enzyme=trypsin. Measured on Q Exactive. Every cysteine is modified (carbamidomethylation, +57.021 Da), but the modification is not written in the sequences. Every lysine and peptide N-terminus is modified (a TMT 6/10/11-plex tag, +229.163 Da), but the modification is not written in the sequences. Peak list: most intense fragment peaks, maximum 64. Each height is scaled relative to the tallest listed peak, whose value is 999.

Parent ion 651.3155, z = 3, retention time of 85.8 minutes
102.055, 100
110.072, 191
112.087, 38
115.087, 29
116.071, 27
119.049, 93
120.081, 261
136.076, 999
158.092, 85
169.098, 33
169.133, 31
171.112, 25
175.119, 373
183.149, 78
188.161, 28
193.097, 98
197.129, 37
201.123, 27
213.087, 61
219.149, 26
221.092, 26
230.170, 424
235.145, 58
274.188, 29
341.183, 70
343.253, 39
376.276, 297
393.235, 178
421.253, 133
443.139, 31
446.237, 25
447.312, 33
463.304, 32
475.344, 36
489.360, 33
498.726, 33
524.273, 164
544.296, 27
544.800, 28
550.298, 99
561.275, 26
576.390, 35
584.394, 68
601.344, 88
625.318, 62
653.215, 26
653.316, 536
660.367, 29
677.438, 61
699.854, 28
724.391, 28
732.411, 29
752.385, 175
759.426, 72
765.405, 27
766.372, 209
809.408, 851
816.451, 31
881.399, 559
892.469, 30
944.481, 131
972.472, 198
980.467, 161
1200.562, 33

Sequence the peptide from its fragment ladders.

The neutral mass is 1950.925 Da for the 3+ precursor at m/z 651.3155.

Reading the y ions from the C-terminus, with water plus a proton (19.018) as the start:
y1 175.119: +156.101 = R
y2 274.188: +99.069 = V
y3 421.253: +147.065 = F
y4 550.298: +129.045 = E
y6 766.372: +216.074 = a gap (could be D + T, or E + S, in either order)
y7 881.399: +115.027 = D
y8 980.467: +99.068 = V
y10 1200.562: +220.095 = a gap (could be G + Y, in either order)
From the last y ion up to MH+: 751.37 = a gap, left open

Take a proton (1.007) as the start and read the b series from the N-terminus:
b1 393.235: +392.228 = Y with the terminal +229.16
b2 524.273: +131.038 = M
b3 653.316: +129.043 = E
b4 752.385: +99.069 = V
b5 809.408: +57.023 = G
b6 972.472: +163.064 = Y

The steps fix YMEVGYVD<216.074>EFVR, where a mass stands for residues that they leave open.

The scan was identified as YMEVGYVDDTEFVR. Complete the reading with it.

- DT: calculated 216.075, observed 216.074
Calculated mass 1950.924 Da; observed 1950.925 Da.

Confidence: 99%
Assigned peaks:
imm. E 102.055
imm. R-NH3 112.087
imm. F 120.081
imm. Y 136.076
y1-NH3 158.092
y1 175.119
int(GY-CO) 193.097
int(GY) 221.092
whole tag 230.170
y2 274.188
b1 393.235
y3 421.253
b2 524.273
y4 550.298
a3 625.318
b3 653.316
a4 724.391
b4 752.385
y6 766.372
b5 809.408
y7 881.399
a6 944.481
b6 972.472
y8 980.467
y10 1200.562